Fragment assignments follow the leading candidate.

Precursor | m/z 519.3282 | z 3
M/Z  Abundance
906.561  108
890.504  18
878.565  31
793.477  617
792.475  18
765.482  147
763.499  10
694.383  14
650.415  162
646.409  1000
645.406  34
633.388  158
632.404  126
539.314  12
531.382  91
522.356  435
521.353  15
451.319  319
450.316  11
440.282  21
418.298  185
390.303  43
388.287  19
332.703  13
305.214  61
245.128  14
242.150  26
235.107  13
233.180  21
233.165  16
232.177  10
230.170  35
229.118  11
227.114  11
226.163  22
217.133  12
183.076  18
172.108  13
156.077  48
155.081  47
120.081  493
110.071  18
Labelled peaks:
646.409,b3+
793.477,b4+
120.081,Imm-F
522.356,y2+
451.319,y1+
418.298,b1+
650.415,y3+
633.388,y3-NH3+
765.482,a4+
632.404,y3-H2O+
906.561,b5+
531.382,b2+
305.214,intact tag
390.303,a1+
878.565,a5+
242.150,int. LQ
226.163,y1++
229.118,int. ID
763.499,y4+
Likeliest peptide: [TMTpro]-LIDFLQAK[TMTpro]
ID confidence: 99%
Close rivals: none
Formula: C61[13C]14H124N12[15N]4O18
Explained intensity: 90%
Backbone bonds with an ion: 7 of 7
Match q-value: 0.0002
Source protein: Citron rho-interacting kinase (Cit, E9PSL7)
Location: 1263-1270
Taxon: Rattus norvegicus
Order taken from the database: none

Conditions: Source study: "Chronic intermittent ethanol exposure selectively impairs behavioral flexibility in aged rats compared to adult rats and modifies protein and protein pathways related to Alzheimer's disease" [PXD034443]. Taxonomy: Rattus norvegicus. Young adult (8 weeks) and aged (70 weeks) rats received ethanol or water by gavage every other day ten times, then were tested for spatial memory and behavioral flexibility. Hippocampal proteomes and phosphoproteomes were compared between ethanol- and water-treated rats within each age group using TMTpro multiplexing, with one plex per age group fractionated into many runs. The sample: material: hippocampus; time: aged (70 weeks old at start); tmt mix: ethanol gavage and water gavage rats; fraction: 21. Proteolysis: trypsin. The measurements were made on Q Exactive HF.